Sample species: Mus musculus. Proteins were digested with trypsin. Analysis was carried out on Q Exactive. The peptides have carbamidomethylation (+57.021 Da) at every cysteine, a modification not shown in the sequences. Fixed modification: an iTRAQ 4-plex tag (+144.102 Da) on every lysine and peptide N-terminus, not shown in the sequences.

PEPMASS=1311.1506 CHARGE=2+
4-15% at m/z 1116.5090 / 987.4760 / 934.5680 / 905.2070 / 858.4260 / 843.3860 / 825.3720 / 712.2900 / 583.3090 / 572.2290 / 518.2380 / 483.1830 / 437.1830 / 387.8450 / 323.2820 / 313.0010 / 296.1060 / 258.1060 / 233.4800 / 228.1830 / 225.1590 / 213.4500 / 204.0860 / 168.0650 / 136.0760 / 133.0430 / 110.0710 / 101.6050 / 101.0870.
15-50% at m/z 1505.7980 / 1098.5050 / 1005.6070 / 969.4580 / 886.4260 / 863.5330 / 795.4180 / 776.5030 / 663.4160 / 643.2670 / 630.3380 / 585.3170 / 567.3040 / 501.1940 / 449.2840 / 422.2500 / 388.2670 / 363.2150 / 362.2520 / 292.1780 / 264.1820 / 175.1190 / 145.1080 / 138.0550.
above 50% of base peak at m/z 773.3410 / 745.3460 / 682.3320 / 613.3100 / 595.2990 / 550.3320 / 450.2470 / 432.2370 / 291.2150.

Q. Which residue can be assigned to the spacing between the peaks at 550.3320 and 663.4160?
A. The observed gap, 113.0840, agrees with the residue mass of leucine or isoleucine (L/I), 113.0841.

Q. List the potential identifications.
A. FASYCLTEPGSGSDAASLLTSAK
Assignment confidence: very strong
Close rivals: nothing close

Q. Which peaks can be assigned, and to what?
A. C(cam) immonium (133.0430), Y immonium (136.0760), whole tag (145.1080), a1 (264.1820), y1 (291.2150), b1 (292.1780), y2 (362.2520), b2 (363.2150), a3 (422.2500), b3-H2O (432.2370), int. YCL (437.1830), y3 (449.2840), b3 (450.2470), int. PGSGSD (501.1940), y4 (550.3320), a4 (585.3170), b4-H2O (595.2990), b4 (613.3100), y5 (663.4160), a5 (745.3460), b5 (773.3410), y6 (776.5030), a6 (858.4260), y7 (863.5330), b6 (886.4260), y8 (934.5680), b7-H2O (969.4580), b7 (987.4760), y9 (1005.6070), b8-H2O (1098.5050), b8 (1116.5090), y15 (1505.7980)